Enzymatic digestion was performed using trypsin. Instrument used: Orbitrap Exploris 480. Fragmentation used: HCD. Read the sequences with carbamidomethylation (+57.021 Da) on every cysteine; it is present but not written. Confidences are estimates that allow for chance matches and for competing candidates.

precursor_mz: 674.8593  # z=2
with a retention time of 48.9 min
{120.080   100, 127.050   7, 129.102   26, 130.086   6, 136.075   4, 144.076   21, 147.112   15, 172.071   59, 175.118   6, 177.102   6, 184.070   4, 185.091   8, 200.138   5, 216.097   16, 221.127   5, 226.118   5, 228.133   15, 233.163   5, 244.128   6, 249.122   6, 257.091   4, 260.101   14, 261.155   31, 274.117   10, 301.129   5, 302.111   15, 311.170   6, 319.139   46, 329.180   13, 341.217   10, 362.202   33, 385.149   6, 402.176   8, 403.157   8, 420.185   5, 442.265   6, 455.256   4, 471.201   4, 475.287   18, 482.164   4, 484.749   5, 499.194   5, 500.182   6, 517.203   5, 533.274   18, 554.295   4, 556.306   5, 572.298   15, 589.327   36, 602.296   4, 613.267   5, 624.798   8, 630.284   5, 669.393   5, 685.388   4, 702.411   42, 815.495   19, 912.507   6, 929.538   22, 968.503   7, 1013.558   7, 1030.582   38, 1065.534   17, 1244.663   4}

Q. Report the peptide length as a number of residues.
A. 12 residues long.

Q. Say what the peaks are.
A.
m/z 147.112: y1 +K
m/z 261.155: y2 +N
m/z 362.202: y3 +T
m/z 475.287: y4 +L
m/z 589.327: y5 +N
m/z 702.411: y6 +L
m/z 815.495: y7 +L
m/z 929.538: y8 +N
m/z 1030.582: y9 +T
m/z 172.071: b2 +NG
m/z 319.139: b3 +F
m/z 420.185: b4 +T
m/z 129.102: y1-H2O
m/z 130.086: y1-NH3
m/z 244.128: y2-NH3
m/z 572.298: y5-NH3
m/z 685.388: y6-NH3
m/z 912.507: y8-NH3
m/z 1013.558: y9-NH3
m/z 301.129: b3-H2O
m/z 302.111: b3-NH3
m/z 402.176: b4-H2O
m/z 403.157: b4-NH3
m/z 517.203: b5-NH3
m/z 630.284: b6-NH3
m/z 144.076: a2
m/z 200.138: internal NL-CO
m/z 216.097: internal TN
m/z 221.127: internal FT-CO
m/z 228.133: internal NL
m/z 249.122: internal FT
m/z 311.170: internal TNL-H2O
m/z 329.180: internal TNL
m/z 341.217: internal NLL
m/z 442.265: internal TNLL
m/z 455.256: internal NLLN
m/z 120.080: Imm-F

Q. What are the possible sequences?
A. NGFTNLLNLTNK
Match confidence: 99%
Could also be: none found

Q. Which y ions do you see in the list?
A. y1, y2, y3, y4, y5, y6, y7, y8 and y9.

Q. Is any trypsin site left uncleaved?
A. No missed cleavages.

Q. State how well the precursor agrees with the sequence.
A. Expected m/z 674.8646; deviation -7.9 ppm.